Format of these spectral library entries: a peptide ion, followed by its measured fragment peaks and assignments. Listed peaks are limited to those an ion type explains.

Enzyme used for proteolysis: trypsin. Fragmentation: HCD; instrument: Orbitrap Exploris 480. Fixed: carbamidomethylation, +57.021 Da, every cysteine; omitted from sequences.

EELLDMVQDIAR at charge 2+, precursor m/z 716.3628
175.119 49 y1
231.098 24 a2
241.082 20 b2-H2O
259.093 66 b2
354.166 23 b3-H2O
372.177 32 b3
602.326 32 y5
701.395 33 y6
832.434 49 y7
947.461 100 y8
1060.544 48 y9
1173.629 18 y10
ID confidence: confident, 99%

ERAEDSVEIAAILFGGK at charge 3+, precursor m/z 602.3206
120.081 27 immonium F
129.102 17 y1-H2O
130.086 7 y1-NH3
147.113 16 y1
157.133 12 IA-CO internal
185.128 9 IA internal
199.181 10 IL-CO internal
204.134 9 y2
227.176 10 IL internal
256.166 11 IAA internal
261.156 27 y3
408.224 42 y4
458.705 10 b8²⁺
521.308 36 y5
634.392 28 y6
670.278 22 b6-H2O
688.289 46 b6
705.429 46 y7
759.362 13 a7
776.466 44 y8
787.357 34 b7
888.403 11 a8
889.551 13 y9
916.400 100 b8
1029.483 10 b9
ID confidence: confident, 99%

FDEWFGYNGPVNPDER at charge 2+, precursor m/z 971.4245
120.081 28 immonium F
136.076 8 immonium Y
159.092 33 immonium W
175.119 18 y1
235.108 11 a2
245.077 10 DE internal
263.103 41 b2
288.135 6 EW-CO internal
298.119 6 EW-H2O internal
304.162 72 y2
306.161 9 WF-CO internal
316.129 9 EW internal
334.156 6 WF internal
392.145 54 b3
431.156 14 DEW internal
499.213 6 y4-NH3
516.241 61 y4
550.230 14 a4
578.224 19 b4
613.257 7 y5-NH3
630.284 33 y5
697.301 4 a5
725.293 10 b5
826.405 32 y7
883.426 62 y8
980.444 10 y9-NH3
997.470 60 y9
1160.533 26 y10
1200.529 12 y11-NH3
1217.554 100 y11
1347.598 7 y12-NH3
1364.623 52 y12
1550.699 5 y13
ID confidence: confident, 99%